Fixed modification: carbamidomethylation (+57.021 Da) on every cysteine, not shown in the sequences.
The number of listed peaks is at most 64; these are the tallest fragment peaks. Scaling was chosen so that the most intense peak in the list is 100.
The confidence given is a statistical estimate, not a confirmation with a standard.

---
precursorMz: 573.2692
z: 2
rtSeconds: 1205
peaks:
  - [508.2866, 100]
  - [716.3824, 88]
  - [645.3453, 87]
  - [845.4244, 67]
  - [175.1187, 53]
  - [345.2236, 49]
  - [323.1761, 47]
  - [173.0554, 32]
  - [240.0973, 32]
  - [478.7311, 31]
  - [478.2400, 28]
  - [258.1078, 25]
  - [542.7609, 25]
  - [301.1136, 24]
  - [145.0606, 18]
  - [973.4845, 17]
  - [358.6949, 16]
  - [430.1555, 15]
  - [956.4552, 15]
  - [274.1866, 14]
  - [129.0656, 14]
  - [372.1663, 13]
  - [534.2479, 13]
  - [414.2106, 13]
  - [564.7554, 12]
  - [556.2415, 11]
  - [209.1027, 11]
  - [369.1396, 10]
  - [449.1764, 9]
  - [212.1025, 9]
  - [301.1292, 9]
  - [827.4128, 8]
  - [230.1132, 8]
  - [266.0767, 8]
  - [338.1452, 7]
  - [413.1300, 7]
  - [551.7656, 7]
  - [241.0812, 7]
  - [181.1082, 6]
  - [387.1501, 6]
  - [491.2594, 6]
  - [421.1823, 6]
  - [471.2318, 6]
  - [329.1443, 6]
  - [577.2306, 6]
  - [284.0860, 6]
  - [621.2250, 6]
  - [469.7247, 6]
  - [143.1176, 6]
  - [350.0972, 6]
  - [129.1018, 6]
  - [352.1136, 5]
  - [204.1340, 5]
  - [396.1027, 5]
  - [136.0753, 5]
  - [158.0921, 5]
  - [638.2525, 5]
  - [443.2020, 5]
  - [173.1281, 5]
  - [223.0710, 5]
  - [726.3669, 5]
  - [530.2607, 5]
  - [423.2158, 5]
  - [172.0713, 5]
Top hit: [+43.0058]-EQEAHYAVR
Reliability: near certain, 99%
PTMs: carbamylation on the N-terminus | Monoisotopic mass: 1144.5261 Da | Error: -2.0 ppm | Bonds covered: 8 of 8 | Protein match: GTPase IMAP family member 4 (GIMAP4, Q9NUV9) | Location: 285-293 | Species: Homo sapiens | Residues the ladder does not order: none
Peaks accounted for:
175.1187  y1
274.1866  y2
345.2236  y3
508.2866  y4
645.3453  y5
323.1761  y5 2+
716.3824  y6
358.6949  y6 2+
845.4244  y7
423.2158  y7 2+
973.4845  y8
173.0554  b1
301.1136  b2
430.1555  b3
638.2525  b5
158.0921  y1-NH3
491.2594  y4-NH3
827.4128  y7-H2O
414.2106  y7-H2O 2+
956.4552  y8-NH3
478.2400  y8-H2O 2+
478.7311  y8-NH3 2+
284.0860  b2-NH3
413.1300  b3-NH3
621.2250  b5-NH3
145.0606  a1
564.7554  precursor-NH3 2+
181.1082  internal-AH-CO
209.1027  internal-AH
230.1132  internal-QE-CO
240.0973  internal-QE-H2O
258.1078  internal-QE
301.1292  internal-HY
329.1443  internal-QEA
338.1452  internal-EAH
372.1663  internal-AHY
443.2020  internal-AHYA
471.2318  internal-HYAV
136.0753  immonium Y

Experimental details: Species of origin: Homo sapiens. The sample: clinical group: histologically normal; time: adult; material: CD4+ T cells; extract: basic reversed-phase peptide fractionation; method: basic reversed-phase fractionation, LTQ Orbitrap Elite; fraction: 05. Ion dissociation was performed by HCD.